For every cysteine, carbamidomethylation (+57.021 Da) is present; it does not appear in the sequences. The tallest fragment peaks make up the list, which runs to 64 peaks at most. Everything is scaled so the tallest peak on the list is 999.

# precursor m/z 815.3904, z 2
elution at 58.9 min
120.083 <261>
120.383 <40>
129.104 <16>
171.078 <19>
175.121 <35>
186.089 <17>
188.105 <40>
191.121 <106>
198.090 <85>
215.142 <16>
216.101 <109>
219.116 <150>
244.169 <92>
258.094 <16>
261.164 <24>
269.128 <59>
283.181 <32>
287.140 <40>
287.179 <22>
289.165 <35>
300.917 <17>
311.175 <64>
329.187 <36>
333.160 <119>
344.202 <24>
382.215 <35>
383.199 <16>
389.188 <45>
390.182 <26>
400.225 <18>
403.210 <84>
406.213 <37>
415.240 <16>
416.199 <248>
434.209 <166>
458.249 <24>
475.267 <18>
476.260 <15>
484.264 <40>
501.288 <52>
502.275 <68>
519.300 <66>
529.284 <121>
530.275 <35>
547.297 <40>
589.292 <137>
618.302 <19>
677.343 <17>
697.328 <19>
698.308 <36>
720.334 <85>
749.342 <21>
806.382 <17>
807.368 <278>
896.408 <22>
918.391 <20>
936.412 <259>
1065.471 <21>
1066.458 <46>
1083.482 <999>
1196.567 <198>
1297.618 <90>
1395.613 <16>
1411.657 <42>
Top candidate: FANTIFESMWNNR, probability 99%
Formula: C73H104N20O21S | Mass error: +15.8 ppm | Explained intensity: 84% | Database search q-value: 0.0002 | Taxon: Carnobacterium divergens | Observed mass: 1628.766 Da | Stretches of unproven order: F1-A2
Annotation: 120.083 imm(F), 175.121 y1, 186.089 internal-AN, 188.105 internal-NT-CO, 191.121 a2, 198.090 internal-NT-H2O, 215.142 internal-TI, 216.101 internal-NT, 219.116 b2, 261.164 internal-IF, 269.128 internal-ANT-H2O, 287.140 internal-ANT, 289.165 y2, 311.175 internal-NTI-H2O, 329.187 internal-NTI, 333.160 b3, 400.225 internal-ANTI, 403.210 y3, 406.213 a4, 416.199 b4-H2O, 434.209 b4, 476.260 internal-NTIF, 519.300 a5, 529.284 b5-H2O, 547.297 b5, 589.292 y4, 677.343 b6-NH3, 697.328 y11-H2O++, 720.334 y5, 806.382 precursor-H2O++, 807.368 y6, 936.412 y7, 1065.471 y8-H2O, 1066.458 y8-NH3, 1083.482 y8, 1196.567 y9, 1297.618 y10, 1411.657 y11
Probable second peptide in the scan: EKDFVILGFPCNQFMMQDPK (3+), giving 244.169 y2, 618.302 y5, 749.342 y6, 896.408 y7, 1395.613 y11

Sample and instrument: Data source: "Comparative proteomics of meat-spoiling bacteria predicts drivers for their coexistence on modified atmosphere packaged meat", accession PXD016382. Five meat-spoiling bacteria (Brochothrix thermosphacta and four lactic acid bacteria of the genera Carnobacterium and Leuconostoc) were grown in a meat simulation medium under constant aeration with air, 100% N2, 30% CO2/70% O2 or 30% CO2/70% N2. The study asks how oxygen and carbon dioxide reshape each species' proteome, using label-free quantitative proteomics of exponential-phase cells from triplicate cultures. Experimental condition: material: bacterial cells; medium: meat simulation medium; time: exponential growth phase. Digestion was done with trypsin. Acquired on Q Exactive HF-X with HCD.